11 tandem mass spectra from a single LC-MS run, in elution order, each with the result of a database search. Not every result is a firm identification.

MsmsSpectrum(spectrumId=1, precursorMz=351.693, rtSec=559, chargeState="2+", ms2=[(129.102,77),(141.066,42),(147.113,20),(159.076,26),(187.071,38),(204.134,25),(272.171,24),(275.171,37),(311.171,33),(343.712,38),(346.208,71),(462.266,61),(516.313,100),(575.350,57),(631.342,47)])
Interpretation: ADGLAAGK
Est. probability: 95%
Close rivals: n/a
Modified residues: none | Share of listed intensity explained: 63% | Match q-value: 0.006
Peak annotations: 516.31 -> y6, 129.10 -> y1-H2O, 346.21 -> y4, 631.34 -> y7, 187.07 -> b2, 275.17 -> y3, 159.08 -> a2, 204.13 -> y2, 147.11 -> y1

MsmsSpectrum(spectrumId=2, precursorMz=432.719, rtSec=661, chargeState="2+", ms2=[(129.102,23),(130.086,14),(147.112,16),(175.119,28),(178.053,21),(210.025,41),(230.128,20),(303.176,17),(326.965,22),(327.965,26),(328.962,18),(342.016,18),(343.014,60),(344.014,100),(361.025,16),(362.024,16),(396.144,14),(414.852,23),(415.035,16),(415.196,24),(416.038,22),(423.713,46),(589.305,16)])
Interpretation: not identified

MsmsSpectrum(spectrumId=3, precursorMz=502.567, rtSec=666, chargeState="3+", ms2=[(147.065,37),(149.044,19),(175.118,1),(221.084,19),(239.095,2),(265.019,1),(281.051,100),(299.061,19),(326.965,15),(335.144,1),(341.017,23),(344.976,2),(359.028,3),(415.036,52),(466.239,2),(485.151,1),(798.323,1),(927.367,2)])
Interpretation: KAEHIEESYEDR
Est. probability: 90%
Close rivals: n/a
Modified residues: none | Share of listed intensity explained: 3% | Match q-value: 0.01
Peak annotations: 466.24 -> b4, 927.37 -> y7, 798.32 -> y6, 175.12 -> y1, 335.14 -> y5 2+

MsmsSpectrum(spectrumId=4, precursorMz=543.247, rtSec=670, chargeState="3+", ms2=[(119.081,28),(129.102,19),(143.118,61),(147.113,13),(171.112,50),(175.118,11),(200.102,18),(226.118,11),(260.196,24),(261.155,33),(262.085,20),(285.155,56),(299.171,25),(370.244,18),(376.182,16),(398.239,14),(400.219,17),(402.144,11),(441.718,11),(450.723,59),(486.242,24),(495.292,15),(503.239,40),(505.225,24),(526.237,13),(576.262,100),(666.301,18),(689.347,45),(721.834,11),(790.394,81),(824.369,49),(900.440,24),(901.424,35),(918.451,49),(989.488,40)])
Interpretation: no confident match

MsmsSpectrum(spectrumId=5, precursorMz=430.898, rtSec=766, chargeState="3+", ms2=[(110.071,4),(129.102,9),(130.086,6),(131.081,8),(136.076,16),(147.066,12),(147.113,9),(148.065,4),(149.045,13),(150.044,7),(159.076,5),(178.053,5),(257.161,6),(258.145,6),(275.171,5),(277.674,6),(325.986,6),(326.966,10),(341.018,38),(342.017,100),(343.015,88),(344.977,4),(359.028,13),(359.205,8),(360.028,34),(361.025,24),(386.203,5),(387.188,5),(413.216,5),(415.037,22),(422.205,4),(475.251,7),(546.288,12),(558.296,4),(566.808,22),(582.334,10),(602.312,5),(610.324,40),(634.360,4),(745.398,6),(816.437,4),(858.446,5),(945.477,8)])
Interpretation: ASGRPLYAAEQK
Est. probability: 95%
Close rivals: n/a
Modified residues: none | Share of listed intensity explained: 30% | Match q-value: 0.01
Peak annotations: 610.32 -> y11 2+, 566.81 -> y10 2+, 136.08 -> Y immonium, 546.29 -> y5, 582.33 -> b6, 147.11 -> y1, 129.10 -> y1-H2O, 131.08 -> a2, 475.25 -> y4, 257.16 -> y2-H2O, 258.15 -> y2-NH3, 130.09 -> y1-NH3, 745.40 -> b7, 159.08 -> b2, 387.19 -> y3-NH3, 275.17 -> y2, 386.20 -> y3-H2O, 816.44 -> b8, 558.30 -> y10-NH3 2+

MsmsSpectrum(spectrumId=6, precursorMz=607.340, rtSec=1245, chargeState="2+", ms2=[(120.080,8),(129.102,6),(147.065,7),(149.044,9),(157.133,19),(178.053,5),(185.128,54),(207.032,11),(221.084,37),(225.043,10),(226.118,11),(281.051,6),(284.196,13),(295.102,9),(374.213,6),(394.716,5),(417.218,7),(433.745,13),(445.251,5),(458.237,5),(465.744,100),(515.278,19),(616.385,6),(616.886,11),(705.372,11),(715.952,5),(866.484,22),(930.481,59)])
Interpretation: ALVPQM[+15.9949]LAAQR
Est. probability: 95%
Close rivals: n/a
Modified residues: oxidation on M6 | Share of listed intensity explained: 71% | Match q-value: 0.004
Peak annotations: 465.74 -> y8 2+, 930.48 -> y8, 185.13 -> b2, 866.48 -> y8-CH4SO, 515.28 -> y9 2+, 157.13 -> a2, 284.20 -> b3, 433.75 -> y8-CH4SO 2+, 226.12 -> internal PQ, 705.37 -> y6, 417.22 -> y7 2+, 374.21 -> y3, 445.25 -> y4

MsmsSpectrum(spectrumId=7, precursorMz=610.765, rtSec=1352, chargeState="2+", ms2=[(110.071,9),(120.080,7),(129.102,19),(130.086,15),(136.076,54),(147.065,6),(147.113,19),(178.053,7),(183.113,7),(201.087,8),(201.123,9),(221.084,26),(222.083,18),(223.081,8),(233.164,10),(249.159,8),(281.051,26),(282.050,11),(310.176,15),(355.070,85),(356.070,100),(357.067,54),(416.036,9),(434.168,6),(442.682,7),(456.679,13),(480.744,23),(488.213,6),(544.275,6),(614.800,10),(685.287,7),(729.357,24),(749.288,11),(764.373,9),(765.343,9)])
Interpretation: no reliable match

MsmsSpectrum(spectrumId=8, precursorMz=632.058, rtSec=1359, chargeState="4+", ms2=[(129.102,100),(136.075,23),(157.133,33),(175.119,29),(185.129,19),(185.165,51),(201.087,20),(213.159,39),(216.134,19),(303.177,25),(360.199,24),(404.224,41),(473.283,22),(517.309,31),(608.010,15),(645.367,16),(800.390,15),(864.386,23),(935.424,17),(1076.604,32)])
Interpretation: unidentified

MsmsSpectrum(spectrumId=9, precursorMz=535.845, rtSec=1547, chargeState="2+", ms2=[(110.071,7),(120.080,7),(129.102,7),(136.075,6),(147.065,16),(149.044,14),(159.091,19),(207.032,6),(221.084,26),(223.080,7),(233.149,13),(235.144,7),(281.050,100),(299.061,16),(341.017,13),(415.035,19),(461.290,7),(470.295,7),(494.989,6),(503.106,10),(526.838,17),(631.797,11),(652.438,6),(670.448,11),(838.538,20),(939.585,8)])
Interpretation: LAQVISIITL
Est. probability: 60%
Close rivals: n/a
Peak annotations: 838.54 -> b8, 526.84 -> precursor-H2O 2+, 233.15 -> y2, 939.59 -> b9

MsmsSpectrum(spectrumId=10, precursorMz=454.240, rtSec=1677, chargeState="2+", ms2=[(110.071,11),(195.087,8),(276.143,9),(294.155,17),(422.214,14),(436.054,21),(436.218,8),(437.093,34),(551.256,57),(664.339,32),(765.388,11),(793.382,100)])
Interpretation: none found

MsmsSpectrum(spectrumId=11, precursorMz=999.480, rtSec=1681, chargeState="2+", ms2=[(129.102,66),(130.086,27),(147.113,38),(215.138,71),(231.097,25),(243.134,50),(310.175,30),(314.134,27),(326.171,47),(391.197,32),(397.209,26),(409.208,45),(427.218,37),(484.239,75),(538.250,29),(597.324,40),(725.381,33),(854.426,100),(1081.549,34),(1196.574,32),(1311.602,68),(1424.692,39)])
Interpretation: none found
Seems to contain ions of: ELTTEIDNNIEQISSYK (2+), giving 147.11 -> y1, 243.13 -> b2, 310.18 -> y2, 397.21 -> y3, 484.24 -> y4, 597.32 -> y5, 725.38 -> y6, 854.43 -> y7, 1081.55 -> y9

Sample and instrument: Metaproteomic analysis of biological traces recovered from historical garments to identify proteins from humans, microbes and other organisms. Thirteen textile samples were analysed. The sample: material: biological traces on historical clothing; extract: SDS-PAGE single band, trypsin digest. Protease for the digest: trypsin. Instrument = Orbitrap Astral.